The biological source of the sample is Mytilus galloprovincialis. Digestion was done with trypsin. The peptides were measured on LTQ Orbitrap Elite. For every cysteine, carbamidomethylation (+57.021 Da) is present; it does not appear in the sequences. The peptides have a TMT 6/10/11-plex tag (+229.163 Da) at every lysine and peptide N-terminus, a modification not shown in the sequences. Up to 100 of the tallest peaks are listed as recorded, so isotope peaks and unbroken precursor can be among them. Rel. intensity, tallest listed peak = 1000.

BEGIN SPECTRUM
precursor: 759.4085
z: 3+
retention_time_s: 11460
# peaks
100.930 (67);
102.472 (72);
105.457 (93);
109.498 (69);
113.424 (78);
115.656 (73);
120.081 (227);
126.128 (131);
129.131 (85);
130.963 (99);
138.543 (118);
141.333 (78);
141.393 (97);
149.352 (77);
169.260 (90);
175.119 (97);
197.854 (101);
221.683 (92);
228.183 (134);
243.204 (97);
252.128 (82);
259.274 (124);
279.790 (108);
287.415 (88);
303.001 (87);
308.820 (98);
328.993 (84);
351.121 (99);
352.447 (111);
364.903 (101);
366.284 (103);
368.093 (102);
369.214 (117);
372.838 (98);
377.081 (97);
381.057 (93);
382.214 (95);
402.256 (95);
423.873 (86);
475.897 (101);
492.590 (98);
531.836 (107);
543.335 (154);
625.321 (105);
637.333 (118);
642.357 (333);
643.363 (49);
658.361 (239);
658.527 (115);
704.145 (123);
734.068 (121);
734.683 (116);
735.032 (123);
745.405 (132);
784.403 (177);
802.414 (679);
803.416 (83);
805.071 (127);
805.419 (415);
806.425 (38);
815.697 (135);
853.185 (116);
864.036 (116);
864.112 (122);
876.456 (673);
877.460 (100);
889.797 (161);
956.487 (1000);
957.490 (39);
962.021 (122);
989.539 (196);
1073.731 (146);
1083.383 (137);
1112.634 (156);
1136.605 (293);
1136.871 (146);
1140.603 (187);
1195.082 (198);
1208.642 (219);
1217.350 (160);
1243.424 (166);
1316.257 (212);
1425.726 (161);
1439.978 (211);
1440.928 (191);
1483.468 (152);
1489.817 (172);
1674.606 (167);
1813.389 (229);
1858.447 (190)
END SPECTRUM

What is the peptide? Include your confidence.
#1 DVVDSGPGLAFIAYPEGIAR [0.99]

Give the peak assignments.
175.119 y_1, 642.357 y_6, 805.419 y_7, 876.456 y_8, 989.539 y_9, 1136.605 y_10, 543.335 b_3, 658.361 b_4, 802.414 b_6, 956.487 b_8, 1140.603 b_10, 784.403 b_6-H2O, 120.081 imm. F, 126.128 tag reporter, 129.131 tag reporter, 643.363 y_6 isotope, 803.416 b_6 isotope, 806.425 y_7 isotope, 877.460 y_8 isotope, 957.490 b_8 isotope